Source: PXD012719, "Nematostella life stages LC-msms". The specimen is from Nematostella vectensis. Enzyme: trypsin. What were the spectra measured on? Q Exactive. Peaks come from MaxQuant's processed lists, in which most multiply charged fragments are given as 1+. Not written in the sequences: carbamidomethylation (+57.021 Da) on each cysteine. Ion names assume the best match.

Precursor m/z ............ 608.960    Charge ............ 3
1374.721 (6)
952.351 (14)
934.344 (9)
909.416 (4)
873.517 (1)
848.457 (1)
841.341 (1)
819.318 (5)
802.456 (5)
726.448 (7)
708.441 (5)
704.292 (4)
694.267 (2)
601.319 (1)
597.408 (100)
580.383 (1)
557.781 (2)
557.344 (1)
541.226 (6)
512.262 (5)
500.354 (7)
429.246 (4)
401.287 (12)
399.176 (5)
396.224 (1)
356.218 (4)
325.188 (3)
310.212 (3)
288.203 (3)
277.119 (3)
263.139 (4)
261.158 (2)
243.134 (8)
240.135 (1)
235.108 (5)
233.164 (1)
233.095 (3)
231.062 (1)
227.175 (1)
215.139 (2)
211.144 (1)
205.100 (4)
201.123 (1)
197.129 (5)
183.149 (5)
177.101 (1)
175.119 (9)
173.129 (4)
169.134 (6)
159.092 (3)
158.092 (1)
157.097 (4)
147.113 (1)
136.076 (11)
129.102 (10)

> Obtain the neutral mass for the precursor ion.
By the relation M = (m/z − 1.00728) × 3, M is 1823.858 Da.

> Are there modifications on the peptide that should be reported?
No modifications to list.

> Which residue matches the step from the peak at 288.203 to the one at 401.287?
The difference is 113.084, which corresponds to leucine or isoleucine (L/I), residue mass 113.084.

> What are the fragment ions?
y1 +R = 175.119, y2 +L = 288.203, y3 +L = 401.287, y4 +V = 500.354, y5 +P = 597.408, y6 +E = 726.448, y7 +F = 873.517, b8 = 952.351, y1-NH3 = 158.092, y5-NH3 = 580.383, y6-H2O = 708.441, b5-H2O = 541.226, b6-H2O = 704.292, b7-H2O = 819.318, b8-H2O = 934.344, int. PV-CO = 169.134, int. PV = 197.129, int. LL = 227.175, int. DD = 231.062, int. FE = 277.119, int. PVL = 310.212, Y immonium = 136.076

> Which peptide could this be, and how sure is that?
{"EEKGDYDDFEPVLLR": "99%"}

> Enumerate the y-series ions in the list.
y1, y2, y3, y4, y5, y6 and y7.

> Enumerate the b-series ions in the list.
b8.

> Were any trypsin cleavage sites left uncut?
Missed sites: 1, after K3.